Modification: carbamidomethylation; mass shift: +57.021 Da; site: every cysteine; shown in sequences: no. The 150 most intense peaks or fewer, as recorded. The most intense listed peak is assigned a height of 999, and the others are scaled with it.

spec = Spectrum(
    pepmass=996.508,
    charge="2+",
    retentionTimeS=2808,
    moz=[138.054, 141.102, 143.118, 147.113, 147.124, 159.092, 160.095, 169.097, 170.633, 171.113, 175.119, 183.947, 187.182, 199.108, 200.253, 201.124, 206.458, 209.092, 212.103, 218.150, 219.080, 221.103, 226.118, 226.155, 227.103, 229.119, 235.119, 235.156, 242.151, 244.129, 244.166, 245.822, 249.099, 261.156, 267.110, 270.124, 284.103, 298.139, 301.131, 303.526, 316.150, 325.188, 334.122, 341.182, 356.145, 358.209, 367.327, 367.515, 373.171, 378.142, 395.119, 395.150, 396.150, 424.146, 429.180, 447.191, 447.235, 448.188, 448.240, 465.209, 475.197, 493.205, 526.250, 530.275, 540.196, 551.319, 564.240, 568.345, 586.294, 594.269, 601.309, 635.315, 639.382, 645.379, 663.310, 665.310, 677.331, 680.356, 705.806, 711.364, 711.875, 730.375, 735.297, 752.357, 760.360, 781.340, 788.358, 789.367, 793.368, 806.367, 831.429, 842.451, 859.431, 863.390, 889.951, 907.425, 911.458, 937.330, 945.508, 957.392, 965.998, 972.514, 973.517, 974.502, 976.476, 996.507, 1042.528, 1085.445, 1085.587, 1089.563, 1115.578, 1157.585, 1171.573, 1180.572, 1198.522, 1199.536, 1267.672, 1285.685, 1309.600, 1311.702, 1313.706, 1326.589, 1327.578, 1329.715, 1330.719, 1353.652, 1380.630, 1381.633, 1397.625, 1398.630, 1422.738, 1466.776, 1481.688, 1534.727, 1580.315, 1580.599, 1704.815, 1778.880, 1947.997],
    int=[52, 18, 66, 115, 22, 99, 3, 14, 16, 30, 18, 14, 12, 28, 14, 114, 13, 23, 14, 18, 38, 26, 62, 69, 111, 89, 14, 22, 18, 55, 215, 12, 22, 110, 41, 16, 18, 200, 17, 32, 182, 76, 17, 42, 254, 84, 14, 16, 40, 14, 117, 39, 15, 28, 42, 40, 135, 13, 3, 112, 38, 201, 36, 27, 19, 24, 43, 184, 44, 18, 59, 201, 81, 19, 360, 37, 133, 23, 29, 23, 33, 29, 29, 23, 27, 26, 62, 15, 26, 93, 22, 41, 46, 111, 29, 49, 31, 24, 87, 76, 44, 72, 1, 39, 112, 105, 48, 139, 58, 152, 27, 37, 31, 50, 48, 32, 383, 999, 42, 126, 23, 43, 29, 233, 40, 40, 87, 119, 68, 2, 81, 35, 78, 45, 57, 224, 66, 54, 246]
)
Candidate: VAPEEHPVLLTEAPLNPK, carrying a calcium ion in place of two protons (+37.947 Da) at an undetermined site, probability 90%
Measured neutral mass: 1991.001 Da
Ion assignments: 147.113 (y1+), 244.166 (y2+), 358.209 (y3+), 568.345 (y5+), 639.382 (y6+), 806.367 (y7+), 907.425 (y8+), 1329.715 (y12+), 1466.776 (y13+), 911.458 (y16++), 171.113 (b2+), 526.250 (b5+), 663.310 (b6+), 760.360 (b7+), 859.431 (b8+), 972.514 (b9+), 226.155 (y2-H2O+), 341.182 (y3-NH3+), 551.319 (y5-NH3+), 788.358 (y7-H2O+), 1115.578 (y10-H2O+), 1311.702 (y12-H2O+), 752.357 (b14-H2O++), 143.118 (a2+), 635.315 (a6+), 996.507 (precursor++), 298.139 (internal APE), 325.188 (internal PLN), 356.145 (internal PEE), 378.142 (internal EEH-H2O), 396.150 (internal EEH), 493.205 (internal PEEH), 789.367 (y7-H2O+ isotope), 973.517 (b9+ isotope), 1330.719 (y12+ isotope)

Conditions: The sample originates from Schistosoma mansoni. The sample: material: esophageal fragment; time: adult, 45 days after mouse infection. The digesting enzyme was trypsin.